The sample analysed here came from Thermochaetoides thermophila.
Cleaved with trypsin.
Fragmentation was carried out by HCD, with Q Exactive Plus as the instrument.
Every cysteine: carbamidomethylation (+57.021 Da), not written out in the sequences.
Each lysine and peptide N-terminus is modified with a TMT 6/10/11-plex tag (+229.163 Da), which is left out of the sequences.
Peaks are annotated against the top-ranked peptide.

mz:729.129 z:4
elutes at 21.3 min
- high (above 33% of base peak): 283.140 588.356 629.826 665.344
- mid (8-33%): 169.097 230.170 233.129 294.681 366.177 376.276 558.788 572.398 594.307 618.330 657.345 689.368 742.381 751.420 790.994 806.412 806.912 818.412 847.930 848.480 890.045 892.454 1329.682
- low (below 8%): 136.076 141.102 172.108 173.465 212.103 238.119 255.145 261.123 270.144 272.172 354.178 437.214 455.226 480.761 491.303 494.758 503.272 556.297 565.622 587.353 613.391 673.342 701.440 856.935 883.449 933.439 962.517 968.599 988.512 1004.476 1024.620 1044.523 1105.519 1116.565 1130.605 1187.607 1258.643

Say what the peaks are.
y1 = 376.276; y2 = 491.303; y3 = 588.356; y3 2+ = 294.681; y4 = 751.420; y5 = 848.480; y6 = 962.517; y8 = 1130.605; b2 = 556.297; b3 = 657.345; b6 = 988.512; b6 2+ = 494.758; b7 = 1116.565; b7 2+ = 558.788; b8 = 1187.607; b8 2+ = 594.307; b9 = 1258.643; b9 2+ = 629.826; b10 = 1329.682; b10 2+ = 665.344; b12 2+ = 742.381; b13 2+ = 806.412; b14 2+ = 856.935; b15 2+ = 892.454; b14-H2O 2+ = 847.930; b15-H2O 2+ = 883.449; internal AP-CO = 141.102; internal AP = 169.097; internal NP = 212.103; internal PY-CO = 233.129; internal PY = 261.123; internal TAP = 270.144; internal PGQ = 283.140; internal APGQ = 354.178; internal PGQTA = 455.226; immonium Y = 136.076; intact tag = 230.170; b13 2+ M+1 = 806.912

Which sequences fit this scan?
YYTPPHQAAAPGQTAPANPYPDK [99%]